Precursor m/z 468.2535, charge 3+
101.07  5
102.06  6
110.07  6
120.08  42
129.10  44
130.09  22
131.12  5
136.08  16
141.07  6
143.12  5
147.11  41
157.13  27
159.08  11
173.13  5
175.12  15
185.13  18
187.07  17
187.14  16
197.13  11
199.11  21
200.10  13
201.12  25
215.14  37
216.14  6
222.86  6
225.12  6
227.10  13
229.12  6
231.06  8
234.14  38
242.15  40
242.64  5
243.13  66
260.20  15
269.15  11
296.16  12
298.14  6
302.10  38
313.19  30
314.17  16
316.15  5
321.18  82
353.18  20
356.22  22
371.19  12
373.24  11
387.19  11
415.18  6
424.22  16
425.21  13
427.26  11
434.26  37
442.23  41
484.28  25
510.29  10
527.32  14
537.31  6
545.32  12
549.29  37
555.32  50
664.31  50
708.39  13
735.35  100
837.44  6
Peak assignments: y1 at 147.11, y2 at 234.14, y3 at 321.18, y4 at 434.26, y5 at 549.29, y6 at 664.31, y7 at 735.35, b2 at 243.13, b3 at 356.22, b4 at 484.28, b5 at 555.32, y1-H2O at 129.10, y1-NH3 at 130.09, y2-H2O at 216.14, b2-H2O at 225.12, b5-H2O at 537.31, b8-NH3 at 837.44, a2 at 215.14, a5 at 527.32, internal-AI-CO at 157.13, internal-AD-CO at 159.08, internal-IS-CO at 173.13, internal-AI at 185.13, internal-AD at 187.07, internal-QA at 200.10, internal-IS at 201.12, internal-DI at 229.12, internal-DD at 231.06, internal-IQ at 242.15, internal-ADD at 302.10, internal-IQA at 313.19, internal-EIQ-H2O at 353.18, internal-EIQ at 371.19, internal-IADD at 415.18, internal-EIQA at 442.23, imm Q at 101.07, imm E at 102.06
Candidates, best first:
  LEIQAIADDISSK | secure, 99%
Mods: none
Share of listed intensity explained: 75%
Bond coverage: 11 of 12
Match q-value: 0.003

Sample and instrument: The proteins underwent trypsin digestion. MS2 spectra: HCD, acquired on Q Exactive HF.